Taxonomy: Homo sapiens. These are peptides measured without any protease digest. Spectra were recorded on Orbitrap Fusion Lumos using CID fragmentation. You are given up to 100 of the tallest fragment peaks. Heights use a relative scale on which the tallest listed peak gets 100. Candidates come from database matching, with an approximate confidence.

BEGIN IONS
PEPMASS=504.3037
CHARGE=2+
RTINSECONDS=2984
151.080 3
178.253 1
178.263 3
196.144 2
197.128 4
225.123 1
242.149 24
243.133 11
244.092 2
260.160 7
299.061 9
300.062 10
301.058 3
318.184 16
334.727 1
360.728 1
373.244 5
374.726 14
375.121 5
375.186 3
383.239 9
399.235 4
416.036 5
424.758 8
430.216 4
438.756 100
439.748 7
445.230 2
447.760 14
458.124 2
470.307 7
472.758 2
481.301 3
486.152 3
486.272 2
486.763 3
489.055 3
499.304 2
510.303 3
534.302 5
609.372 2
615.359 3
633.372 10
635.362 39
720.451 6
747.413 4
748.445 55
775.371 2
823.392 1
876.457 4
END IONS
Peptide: REIVHIQI
Chance of being right: 0.99
Mods: none; Precursor error: +0.5 ppm; Bond coverage: 5 of 7; Source protein: Tubulin beta-1 chain (TUBB1, Q9H4B7); Residues: 2-9; Taxon: Homo sapiens; Measured neutral mass: 1006.593 Da
Assignments: 260.160 -> y(2), 373.244 -> y(3), 510.303 -> y(4), 609.372 -> y(5), 399.235 -> b(3), 635.362 -> b(5), 318.184 -> b(5)²⁺, 748.445 -> b(6), 374.726 -> b(6)²⁺, 438.756 -> b(7)²⁺, 242.149 -> y(2)-H2O, 243.133 -> y(2)-NH3, 720.451 -> a(6)
Probably mixed in: IHSPVVNEL, charge 2, m/z 504.28; its peaks: 375.186 -> y(3), 534.302 -> b(5), 633.372 -> b(6), 747.413 -> b(7), 876.457 -> b(8)